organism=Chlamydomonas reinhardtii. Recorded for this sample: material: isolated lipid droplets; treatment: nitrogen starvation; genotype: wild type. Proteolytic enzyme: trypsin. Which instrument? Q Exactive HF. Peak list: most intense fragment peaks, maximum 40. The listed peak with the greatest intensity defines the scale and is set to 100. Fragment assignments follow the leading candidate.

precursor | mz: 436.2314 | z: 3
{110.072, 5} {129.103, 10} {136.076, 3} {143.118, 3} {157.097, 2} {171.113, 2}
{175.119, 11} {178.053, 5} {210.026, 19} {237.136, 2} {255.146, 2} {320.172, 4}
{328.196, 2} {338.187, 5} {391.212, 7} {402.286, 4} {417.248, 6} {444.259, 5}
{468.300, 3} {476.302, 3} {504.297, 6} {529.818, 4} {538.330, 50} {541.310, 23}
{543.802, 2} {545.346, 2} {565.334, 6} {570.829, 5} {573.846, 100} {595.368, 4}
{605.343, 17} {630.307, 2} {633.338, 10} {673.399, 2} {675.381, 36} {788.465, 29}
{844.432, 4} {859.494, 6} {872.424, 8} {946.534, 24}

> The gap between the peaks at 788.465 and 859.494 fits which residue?
The two peaks differ by 71.029; this matches alanine (A), residue mass 71.037.

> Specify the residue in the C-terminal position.
The residue is arginine (R).

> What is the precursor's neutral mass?
1305.672 Da; that is (m/z − 1.00728) times 3.

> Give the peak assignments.
m/z 175.12: y1
m/z 402.29: y3
m/z 675.38: y6
m/z 338.19: y6++
m/z 788.47: y7
m/z 859.49: y8
m/z 946.53: y9
m/z 157.10: b2
m/z 129.10: a2

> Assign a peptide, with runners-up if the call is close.
GVGM(ox)SALTGDVKR (prob. 0.99)
Probable second peptide in the scan: RAYLEQKLER, charge 3, m/z 435.91; its peaks: b3 391.21, y3 417.25, b4 504.30, b5 633.34, y5 673.40